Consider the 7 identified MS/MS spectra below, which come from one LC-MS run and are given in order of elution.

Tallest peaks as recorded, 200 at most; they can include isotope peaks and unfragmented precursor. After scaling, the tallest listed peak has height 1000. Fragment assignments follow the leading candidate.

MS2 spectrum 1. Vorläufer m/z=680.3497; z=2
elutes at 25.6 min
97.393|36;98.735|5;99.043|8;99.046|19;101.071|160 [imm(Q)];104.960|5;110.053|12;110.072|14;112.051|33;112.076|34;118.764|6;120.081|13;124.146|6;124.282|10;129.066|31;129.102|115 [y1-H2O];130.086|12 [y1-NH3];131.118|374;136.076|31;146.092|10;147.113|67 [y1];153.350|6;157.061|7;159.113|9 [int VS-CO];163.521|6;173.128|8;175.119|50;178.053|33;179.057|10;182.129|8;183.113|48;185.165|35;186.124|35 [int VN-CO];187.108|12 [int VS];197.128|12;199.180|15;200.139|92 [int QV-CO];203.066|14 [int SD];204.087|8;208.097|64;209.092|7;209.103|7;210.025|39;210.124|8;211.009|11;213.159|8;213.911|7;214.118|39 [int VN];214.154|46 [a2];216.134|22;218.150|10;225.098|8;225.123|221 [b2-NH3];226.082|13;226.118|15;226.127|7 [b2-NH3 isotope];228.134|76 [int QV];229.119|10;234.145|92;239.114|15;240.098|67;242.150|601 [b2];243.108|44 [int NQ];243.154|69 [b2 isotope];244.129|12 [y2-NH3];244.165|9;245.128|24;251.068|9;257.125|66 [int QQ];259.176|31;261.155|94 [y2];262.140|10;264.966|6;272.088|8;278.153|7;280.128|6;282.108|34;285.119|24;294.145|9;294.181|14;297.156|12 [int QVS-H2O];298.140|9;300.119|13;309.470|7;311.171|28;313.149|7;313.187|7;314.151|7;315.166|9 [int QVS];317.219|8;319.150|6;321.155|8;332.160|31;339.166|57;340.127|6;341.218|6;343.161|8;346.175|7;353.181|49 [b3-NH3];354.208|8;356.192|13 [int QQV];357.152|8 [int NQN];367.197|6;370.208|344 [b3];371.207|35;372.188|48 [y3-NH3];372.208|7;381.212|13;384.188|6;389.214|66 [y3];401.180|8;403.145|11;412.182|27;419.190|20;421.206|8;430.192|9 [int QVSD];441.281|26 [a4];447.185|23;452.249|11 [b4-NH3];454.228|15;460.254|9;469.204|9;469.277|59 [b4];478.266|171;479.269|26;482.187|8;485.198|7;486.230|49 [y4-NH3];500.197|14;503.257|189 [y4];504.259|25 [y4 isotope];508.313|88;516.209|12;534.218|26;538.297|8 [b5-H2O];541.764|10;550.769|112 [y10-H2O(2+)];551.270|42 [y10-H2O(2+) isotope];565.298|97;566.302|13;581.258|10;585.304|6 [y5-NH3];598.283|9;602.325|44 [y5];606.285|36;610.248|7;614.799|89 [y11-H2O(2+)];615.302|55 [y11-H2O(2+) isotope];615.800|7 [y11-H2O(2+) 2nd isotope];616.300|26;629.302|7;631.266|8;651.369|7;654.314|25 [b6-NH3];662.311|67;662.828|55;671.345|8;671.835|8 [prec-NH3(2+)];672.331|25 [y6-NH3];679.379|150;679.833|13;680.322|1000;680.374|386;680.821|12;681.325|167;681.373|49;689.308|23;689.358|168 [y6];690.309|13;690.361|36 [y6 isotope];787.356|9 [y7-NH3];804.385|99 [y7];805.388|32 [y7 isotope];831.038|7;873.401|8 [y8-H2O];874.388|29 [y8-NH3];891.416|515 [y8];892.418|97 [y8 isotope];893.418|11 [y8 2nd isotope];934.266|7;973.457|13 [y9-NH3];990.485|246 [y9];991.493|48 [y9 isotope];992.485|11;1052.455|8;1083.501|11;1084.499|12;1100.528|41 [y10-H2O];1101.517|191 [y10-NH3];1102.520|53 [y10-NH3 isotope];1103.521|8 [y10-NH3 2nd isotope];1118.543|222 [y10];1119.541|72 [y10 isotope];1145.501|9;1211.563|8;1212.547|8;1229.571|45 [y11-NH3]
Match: LQQVSDSVNQNK (99%)
PTMs: none; Mass error: +4.3 ppm

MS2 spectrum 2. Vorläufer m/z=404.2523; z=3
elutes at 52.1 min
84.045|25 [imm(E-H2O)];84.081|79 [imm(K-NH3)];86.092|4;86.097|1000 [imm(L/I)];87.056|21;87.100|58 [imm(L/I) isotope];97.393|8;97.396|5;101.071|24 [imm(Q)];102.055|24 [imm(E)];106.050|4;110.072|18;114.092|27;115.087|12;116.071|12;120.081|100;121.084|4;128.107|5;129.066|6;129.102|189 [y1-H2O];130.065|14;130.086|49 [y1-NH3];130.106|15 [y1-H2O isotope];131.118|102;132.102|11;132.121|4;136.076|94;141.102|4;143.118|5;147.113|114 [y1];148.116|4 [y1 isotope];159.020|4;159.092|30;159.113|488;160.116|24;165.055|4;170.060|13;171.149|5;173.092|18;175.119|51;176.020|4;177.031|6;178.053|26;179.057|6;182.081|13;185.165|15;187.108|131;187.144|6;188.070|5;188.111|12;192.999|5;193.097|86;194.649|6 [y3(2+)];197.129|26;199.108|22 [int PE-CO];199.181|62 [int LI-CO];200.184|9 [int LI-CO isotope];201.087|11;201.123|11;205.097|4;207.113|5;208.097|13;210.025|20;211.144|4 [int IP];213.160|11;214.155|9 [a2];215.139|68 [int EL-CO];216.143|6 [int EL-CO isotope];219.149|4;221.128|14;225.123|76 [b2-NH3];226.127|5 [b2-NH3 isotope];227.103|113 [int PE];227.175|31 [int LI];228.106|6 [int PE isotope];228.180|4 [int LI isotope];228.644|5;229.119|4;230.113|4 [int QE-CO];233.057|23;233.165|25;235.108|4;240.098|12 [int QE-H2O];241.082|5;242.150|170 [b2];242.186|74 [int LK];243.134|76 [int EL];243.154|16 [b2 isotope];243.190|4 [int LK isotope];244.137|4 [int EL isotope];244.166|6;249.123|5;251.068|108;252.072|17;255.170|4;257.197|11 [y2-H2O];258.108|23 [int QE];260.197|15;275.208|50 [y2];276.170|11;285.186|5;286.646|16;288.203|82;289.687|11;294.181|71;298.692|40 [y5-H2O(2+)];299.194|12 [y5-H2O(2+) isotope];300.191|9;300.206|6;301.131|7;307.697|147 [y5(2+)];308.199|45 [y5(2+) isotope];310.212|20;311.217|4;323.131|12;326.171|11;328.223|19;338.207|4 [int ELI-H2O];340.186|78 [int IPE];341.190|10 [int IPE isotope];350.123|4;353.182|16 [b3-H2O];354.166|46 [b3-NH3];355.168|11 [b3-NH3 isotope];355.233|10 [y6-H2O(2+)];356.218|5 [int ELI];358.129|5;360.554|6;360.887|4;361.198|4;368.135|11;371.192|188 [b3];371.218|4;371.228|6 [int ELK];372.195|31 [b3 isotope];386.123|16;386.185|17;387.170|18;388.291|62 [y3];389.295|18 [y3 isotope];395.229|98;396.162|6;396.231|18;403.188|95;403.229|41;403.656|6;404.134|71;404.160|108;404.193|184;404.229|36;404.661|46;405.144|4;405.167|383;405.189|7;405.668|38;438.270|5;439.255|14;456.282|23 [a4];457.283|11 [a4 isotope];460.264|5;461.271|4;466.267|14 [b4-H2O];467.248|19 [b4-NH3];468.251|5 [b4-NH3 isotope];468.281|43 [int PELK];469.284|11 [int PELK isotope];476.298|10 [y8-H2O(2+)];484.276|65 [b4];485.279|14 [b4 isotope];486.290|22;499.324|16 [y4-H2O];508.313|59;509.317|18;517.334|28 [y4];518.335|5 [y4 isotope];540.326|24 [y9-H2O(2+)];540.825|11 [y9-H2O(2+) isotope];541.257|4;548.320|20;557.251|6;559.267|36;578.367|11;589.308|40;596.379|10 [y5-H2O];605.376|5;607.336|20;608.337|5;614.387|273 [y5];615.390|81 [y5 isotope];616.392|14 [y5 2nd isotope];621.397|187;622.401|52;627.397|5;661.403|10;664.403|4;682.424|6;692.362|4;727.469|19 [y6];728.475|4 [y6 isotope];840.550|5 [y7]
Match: LQELIPELKK (99%)
PTMs: none; Mass error: +1.5 ppm

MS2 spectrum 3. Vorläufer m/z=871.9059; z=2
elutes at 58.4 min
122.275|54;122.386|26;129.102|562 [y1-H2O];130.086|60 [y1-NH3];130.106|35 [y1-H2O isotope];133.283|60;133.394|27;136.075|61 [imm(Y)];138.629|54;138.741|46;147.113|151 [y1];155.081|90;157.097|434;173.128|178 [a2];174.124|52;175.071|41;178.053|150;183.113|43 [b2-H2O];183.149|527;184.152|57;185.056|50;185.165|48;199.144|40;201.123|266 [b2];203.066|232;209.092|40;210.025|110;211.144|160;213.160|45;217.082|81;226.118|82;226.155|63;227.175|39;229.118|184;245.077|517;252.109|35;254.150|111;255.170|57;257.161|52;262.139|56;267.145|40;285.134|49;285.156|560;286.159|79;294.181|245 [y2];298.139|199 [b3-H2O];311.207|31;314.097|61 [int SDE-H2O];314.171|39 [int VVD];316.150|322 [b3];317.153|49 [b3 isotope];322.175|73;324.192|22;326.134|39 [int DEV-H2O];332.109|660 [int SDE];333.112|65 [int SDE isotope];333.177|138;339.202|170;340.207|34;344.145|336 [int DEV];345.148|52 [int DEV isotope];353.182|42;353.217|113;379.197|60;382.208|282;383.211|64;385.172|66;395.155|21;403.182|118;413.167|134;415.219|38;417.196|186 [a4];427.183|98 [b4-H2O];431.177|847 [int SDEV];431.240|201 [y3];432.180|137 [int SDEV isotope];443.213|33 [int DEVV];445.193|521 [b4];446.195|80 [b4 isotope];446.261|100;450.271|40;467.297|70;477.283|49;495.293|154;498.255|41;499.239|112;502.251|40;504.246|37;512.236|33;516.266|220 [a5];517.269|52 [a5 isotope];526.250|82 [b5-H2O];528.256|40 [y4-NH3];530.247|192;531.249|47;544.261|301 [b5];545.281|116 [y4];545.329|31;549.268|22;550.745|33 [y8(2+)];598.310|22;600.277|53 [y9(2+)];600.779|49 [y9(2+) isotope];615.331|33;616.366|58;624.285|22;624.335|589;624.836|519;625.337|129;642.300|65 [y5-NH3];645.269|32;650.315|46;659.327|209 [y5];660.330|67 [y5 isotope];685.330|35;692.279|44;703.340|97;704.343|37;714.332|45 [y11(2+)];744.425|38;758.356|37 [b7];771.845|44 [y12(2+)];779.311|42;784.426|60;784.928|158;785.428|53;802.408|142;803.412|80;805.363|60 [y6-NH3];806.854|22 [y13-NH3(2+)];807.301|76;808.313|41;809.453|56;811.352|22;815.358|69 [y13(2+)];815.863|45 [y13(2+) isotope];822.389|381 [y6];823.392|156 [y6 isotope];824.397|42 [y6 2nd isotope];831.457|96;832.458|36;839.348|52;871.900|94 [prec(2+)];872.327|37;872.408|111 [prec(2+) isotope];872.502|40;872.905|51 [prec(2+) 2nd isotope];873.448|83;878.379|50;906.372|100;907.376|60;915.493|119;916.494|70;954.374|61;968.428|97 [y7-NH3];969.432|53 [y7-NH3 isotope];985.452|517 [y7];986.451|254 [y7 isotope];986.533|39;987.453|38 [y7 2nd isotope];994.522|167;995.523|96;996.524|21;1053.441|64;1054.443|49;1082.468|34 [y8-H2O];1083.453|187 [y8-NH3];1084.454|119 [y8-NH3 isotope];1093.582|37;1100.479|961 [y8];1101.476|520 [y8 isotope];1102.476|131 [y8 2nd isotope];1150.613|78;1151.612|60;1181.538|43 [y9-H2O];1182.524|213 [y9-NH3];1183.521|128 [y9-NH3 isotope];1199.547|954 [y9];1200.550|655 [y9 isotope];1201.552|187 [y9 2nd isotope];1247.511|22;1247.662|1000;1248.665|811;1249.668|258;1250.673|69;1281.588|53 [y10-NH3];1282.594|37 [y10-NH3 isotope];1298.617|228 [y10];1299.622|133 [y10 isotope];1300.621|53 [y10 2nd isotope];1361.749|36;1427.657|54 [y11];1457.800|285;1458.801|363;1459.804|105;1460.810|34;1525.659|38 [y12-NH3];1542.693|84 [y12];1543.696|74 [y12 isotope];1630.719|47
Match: ISDEVVDYYNNHFK (99%)
PTMs: none; Mass error: +1.4 ppm

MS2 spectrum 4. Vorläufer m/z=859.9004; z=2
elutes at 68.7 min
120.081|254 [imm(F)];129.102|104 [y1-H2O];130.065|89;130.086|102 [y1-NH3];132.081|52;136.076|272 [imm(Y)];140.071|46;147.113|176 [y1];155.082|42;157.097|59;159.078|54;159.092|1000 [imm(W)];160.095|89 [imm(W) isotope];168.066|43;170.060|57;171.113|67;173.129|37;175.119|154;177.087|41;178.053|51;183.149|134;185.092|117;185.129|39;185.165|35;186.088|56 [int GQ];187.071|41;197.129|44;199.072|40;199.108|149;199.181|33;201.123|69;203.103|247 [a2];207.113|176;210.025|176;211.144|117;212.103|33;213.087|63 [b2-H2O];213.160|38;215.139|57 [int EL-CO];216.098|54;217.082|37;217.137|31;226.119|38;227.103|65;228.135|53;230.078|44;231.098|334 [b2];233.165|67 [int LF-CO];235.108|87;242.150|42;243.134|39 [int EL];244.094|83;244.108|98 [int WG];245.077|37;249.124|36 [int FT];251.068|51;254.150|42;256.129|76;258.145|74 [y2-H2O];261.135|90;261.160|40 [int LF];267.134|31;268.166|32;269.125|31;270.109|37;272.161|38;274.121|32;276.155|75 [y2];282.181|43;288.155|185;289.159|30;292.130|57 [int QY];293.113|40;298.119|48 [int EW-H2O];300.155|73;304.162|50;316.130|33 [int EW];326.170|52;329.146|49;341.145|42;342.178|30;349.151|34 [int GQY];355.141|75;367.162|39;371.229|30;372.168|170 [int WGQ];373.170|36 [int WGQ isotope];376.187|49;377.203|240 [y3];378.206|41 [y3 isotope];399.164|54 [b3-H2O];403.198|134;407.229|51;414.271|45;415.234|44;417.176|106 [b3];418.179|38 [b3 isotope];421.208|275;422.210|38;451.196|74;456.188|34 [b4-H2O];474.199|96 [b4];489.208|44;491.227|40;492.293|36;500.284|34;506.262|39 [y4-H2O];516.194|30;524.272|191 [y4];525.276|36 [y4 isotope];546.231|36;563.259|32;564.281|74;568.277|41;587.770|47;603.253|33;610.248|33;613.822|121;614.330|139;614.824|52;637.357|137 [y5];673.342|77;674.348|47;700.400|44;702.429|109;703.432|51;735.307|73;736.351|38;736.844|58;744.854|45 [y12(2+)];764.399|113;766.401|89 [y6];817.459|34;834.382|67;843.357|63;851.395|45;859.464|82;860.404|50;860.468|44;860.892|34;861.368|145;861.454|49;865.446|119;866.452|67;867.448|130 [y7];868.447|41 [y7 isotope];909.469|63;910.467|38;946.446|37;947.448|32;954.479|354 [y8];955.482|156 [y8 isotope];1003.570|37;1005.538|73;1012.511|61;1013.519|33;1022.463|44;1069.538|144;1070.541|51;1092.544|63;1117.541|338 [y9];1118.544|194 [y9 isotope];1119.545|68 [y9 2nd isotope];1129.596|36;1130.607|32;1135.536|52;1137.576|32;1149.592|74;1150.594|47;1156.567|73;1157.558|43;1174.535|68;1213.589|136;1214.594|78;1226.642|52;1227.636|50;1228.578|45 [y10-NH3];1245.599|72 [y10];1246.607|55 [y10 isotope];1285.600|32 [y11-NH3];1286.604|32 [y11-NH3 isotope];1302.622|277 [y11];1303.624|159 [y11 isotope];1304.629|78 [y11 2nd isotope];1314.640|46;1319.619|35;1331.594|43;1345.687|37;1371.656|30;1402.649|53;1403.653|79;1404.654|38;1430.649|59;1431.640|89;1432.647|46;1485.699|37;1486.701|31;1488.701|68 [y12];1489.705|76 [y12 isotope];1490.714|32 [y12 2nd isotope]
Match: TEWGQYSTELFTEK (99%)
PTMs: none; Mass error: +1.6 ppm

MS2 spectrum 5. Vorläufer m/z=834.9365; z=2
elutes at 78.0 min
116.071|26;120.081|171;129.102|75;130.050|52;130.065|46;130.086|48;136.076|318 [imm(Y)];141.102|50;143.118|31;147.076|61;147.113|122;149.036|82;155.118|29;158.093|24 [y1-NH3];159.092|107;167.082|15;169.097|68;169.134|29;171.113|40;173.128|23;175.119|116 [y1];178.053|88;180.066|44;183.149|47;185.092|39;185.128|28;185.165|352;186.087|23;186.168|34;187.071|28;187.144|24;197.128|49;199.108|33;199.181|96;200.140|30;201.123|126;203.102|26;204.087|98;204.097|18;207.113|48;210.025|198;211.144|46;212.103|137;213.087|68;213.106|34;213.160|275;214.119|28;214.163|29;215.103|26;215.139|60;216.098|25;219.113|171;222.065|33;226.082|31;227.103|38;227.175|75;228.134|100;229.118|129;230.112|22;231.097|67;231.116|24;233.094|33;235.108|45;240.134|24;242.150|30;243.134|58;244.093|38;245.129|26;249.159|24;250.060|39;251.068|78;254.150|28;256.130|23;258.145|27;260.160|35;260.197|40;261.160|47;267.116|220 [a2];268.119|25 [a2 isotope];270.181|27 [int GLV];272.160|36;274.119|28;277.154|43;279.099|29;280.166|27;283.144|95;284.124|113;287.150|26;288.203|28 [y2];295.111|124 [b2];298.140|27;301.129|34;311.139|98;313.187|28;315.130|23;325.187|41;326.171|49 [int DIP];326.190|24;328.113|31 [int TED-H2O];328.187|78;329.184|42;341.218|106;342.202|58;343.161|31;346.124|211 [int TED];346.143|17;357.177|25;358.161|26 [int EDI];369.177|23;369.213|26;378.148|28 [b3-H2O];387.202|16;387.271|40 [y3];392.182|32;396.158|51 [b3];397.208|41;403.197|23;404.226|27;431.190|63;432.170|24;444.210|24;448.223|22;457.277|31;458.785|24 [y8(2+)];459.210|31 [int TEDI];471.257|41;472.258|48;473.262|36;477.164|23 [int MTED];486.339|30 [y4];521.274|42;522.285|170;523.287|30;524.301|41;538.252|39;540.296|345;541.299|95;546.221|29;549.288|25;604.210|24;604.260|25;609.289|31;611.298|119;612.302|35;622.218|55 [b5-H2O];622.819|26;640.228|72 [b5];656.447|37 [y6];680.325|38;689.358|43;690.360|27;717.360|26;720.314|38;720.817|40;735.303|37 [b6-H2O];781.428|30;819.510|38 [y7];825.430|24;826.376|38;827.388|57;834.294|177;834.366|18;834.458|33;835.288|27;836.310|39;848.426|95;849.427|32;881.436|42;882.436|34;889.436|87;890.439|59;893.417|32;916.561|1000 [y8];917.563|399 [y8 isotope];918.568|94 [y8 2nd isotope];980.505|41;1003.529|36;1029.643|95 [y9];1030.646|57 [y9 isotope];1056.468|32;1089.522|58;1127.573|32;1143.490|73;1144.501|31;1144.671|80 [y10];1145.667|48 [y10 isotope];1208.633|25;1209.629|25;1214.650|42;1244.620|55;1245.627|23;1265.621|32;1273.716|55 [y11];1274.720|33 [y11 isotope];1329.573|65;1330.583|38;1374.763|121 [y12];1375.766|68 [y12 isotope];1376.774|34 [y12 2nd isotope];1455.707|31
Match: YMTEDIPYGLVVIR (99%)
PTMs: none; Mass error: -0.5 ppm

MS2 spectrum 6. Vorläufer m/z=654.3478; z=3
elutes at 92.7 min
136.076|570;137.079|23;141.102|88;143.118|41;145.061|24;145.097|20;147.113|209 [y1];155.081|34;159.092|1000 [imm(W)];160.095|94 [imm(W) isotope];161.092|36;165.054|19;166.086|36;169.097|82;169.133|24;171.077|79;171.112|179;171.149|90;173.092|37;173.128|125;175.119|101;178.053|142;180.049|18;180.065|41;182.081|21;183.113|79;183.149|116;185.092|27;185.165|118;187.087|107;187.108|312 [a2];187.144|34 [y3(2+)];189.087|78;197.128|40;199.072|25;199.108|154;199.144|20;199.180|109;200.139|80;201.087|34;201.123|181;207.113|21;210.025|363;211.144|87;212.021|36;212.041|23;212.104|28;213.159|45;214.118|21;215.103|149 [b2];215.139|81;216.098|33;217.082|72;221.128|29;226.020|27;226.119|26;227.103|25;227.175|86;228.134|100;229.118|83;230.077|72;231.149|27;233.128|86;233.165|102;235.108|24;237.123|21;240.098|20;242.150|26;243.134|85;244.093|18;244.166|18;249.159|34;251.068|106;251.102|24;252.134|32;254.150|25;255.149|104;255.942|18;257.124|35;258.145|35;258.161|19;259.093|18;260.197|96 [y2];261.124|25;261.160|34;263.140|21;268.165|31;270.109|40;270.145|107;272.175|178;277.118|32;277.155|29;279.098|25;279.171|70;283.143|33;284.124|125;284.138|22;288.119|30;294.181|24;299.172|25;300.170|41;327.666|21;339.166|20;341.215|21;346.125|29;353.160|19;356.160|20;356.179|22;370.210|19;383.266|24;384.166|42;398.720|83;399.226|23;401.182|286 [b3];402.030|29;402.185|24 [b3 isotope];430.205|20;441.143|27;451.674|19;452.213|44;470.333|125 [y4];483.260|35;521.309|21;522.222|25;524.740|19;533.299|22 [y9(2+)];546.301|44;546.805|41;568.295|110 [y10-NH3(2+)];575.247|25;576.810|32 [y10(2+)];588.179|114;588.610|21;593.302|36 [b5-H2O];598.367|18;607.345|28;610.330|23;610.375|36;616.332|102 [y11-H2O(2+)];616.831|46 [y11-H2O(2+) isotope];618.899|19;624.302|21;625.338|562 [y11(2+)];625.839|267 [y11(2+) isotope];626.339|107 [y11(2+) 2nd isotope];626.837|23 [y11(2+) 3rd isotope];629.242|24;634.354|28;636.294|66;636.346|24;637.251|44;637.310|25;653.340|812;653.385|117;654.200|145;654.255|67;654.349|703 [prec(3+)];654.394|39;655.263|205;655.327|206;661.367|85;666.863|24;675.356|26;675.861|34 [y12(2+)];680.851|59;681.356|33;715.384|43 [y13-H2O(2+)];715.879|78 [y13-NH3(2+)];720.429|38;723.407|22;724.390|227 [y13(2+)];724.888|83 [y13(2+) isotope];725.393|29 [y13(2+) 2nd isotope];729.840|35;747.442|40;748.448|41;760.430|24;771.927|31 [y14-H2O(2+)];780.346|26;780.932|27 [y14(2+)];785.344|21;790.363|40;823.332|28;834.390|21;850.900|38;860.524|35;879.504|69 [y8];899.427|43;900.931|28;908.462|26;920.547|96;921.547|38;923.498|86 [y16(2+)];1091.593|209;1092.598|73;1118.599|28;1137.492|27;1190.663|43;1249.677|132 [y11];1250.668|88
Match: DVWLPTPSWGNHTPILK (99%)
PTMs: none; Mass error: +0.5 ppm

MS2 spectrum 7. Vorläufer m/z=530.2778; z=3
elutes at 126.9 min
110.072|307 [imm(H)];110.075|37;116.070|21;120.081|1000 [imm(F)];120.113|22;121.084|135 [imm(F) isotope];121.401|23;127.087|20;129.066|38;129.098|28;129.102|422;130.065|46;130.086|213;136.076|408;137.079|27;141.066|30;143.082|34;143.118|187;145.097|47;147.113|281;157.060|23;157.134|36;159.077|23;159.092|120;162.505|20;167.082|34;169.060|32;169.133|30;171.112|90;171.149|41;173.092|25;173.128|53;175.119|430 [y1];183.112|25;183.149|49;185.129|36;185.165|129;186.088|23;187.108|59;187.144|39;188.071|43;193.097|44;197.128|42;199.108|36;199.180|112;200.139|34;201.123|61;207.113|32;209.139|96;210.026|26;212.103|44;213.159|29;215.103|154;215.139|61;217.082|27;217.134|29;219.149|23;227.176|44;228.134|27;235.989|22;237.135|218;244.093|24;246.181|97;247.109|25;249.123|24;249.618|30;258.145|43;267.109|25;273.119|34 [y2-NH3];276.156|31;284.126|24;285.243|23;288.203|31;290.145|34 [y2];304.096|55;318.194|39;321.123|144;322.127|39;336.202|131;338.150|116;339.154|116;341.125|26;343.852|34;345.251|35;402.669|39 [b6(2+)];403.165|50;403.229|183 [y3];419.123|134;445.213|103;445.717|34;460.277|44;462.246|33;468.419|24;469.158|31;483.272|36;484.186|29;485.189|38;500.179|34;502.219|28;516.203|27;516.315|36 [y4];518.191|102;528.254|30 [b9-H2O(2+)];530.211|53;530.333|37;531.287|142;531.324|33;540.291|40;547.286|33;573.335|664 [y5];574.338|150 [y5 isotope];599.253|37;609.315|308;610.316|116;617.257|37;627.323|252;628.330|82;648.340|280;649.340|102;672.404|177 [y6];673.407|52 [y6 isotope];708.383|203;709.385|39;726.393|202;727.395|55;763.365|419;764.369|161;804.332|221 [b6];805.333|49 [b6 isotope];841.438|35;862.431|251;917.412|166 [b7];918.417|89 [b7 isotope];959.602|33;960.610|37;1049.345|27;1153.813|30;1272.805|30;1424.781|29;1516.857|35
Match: FFQHEDIVGLLDR (95%)
PTMs: none; Mass error: +4.4 ppm
Likely co-fragmented peptide: HVVFGSVVDGMDVVK/3 at m/z 529.94, with y1 147.113, b2 237.135, y2 246.181, b3 336.202, y3 345.251, y4 460.277, b4 483.272, b5 540.291, b6 627.323, y6 648.340, b7 726.393, y7 763.365, y8 862.431

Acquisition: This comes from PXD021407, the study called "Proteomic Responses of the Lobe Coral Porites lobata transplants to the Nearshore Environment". Taxon: Porites lobata. The proteins were cleaved with trypsin. Instrument = Q Exactive; fragmentation = HCD.